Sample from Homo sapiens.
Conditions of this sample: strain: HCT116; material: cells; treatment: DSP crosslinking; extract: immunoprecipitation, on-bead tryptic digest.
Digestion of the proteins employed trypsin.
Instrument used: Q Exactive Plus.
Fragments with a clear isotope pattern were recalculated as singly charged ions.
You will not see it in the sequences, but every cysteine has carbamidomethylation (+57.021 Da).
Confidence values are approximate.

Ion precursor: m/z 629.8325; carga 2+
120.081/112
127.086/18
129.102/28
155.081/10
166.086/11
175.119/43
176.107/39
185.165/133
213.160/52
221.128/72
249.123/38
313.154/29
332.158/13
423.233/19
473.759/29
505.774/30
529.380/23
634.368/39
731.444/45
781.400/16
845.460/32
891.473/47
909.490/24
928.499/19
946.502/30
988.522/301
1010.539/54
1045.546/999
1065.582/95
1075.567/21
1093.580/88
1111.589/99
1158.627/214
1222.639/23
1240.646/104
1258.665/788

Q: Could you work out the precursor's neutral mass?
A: The expression (m/z − 1.00728) × 2 evaluates to 1257.650 Da.

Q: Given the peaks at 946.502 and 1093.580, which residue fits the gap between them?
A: The distance between the peaks is 147.078, which fits the residue mass of phenylalanine (F), 147.068.

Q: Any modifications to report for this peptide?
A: Nope.

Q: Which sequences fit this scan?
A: FTTKRPNTFF
Assignment confidence: 0.99

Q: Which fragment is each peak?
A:
mz,ion
166.086,y1
313.154,y2
781.400,y6
909.490,y7
1010.539,y8
505.774,y8++
1111.589,y9
249.123,b2
634.368,b5
845.460,b7
423.233,b7++
946.502,b8
473.759,b8++
1093.580,b9
891.473,y7-H2O
332.158,b3-H2O
928.499,b8-H2O
1075.567,b9-H2O
221.128,a2
1065.582,a9
1258.665,prec
120.081,imm(F)

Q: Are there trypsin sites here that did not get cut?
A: 1, C-terminal to K4.

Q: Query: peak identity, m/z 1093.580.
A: Ion b9 is the peak at m/z 1093.580: the first 9 residues (FTTKRPNTF), charge 1+.

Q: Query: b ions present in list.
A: b2, b5, b7, b8 and b9.

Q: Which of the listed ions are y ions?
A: y1, y2, y6, y7, y8 and y9.